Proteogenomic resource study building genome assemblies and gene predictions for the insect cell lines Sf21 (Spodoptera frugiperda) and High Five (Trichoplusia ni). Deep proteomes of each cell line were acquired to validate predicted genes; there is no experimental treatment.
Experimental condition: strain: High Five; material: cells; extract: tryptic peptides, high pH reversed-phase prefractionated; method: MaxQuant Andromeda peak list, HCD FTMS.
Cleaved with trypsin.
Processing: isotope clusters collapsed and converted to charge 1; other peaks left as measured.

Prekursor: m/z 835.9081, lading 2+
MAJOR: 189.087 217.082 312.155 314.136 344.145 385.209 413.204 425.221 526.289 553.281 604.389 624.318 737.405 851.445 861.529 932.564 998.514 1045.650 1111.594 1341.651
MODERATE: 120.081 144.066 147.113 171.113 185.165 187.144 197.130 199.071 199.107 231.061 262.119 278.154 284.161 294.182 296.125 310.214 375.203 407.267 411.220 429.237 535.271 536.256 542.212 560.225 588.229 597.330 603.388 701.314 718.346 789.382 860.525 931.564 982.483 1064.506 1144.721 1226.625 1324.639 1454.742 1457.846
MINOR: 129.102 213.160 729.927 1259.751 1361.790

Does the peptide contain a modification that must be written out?
Yes. Modification list: deamidation on N4.

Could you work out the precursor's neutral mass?
1669.802 Da, from (m/z − 1.00728) × 2.

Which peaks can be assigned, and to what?
y1 (147.113), y2 (278.154), y3 (425.221), y4 (553.281), y5 (624.318), y6 (737.405), y7 (851.445), y8 (998.514), y9 (1111.594), y10 (1226.625), y11 (1341.651), y12 (1454.742), b2 (217.082), b5 (560.225), y1-H2O (129.102), y4-H2O (535.271), y4-NH3 (536.256), b2-H2O (199.071), b3-H2O (312.155), b5-H2O (542.212), a2 (189.087), internal-N(+0.98)D (231.061), internal-FN (262.119), internal-LN(+0.98)D (344.145), internal-IFN (375.203), Imm-F (120.081)

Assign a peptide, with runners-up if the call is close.
DTLN(+0.98)DIFNLAQFMK 0.99